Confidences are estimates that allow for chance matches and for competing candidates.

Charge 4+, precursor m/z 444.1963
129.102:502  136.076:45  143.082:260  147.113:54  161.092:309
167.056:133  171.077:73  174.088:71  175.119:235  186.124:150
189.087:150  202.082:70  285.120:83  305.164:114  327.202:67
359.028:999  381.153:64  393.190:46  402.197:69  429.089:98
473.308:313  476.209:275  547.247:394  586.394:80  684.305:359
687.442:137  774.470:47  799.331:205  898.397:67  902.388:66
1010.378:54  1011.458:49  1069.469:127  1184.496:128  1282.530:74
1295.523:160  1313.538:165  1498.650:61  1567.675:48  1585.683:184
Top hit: STSGKEDGNVDHAGDER 99%
Molecular formula: C68H108N24O32
Calculated monoisotopic mass: 1772.7561 Da
Mass error: -0.0 ppm
Bonds covered: 11 of 16
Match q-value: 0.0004
Source protein: Protein MSN5 (MSN5, P52918)
Protein positions: 1163-1179
Measured neutral mass: 1772.756 Da
Order taken from the database: S1-T2, G4-K5, G8-N9, G14-E16
Fragment matches: 161.09 = a2 | 171.08 = b2-H2O | 175.12 = y1 | 186.12 = internal-GK | 189.09 = b2 | 381.15 = internal-DHAG | 402.20 = internal-SGKE | 476.21 = y4 | 547.25 = y5 | 684.31 = y6 | 799.33 = y7 | 898.40 = y8 | 1069.47 = y10 | 1184.50 = y11 | 1295.52 = y12-H2O | 1313.54 = y12 | 1498.65 = y14 | 1567.68 = y15-H2O | 1585.68 = y15

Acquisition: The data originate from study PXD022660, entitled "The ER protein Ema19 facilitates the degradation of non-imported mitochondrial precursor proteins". Species in the dataset: Chlamydomonas reinhardtii and Saccharomyces cerevisiae. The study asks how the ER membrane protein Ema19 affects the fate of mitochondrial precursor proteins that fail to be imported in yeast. Yeast grown in full glucose medium, glass-bead lysis, GFP-Trap pull-down, on-bead trypsin digest, C18 stage tips; 30 cm C18 column, 90 min gradient, Q Exactive HF, data-dependent top15 HCD. Conditions of this sample: material: cell lysate; medium: full medium with 2% glucose; extract: GFP-Trap co-immunoprecipitation, on-bead tryptic digest. Proteins were cut into peptides with trypsin. What were the spectra measured on? Q Exactive HF. Multiply charged fragments may be listed at their singly charged m/z, since the data were charge-deconvoluted.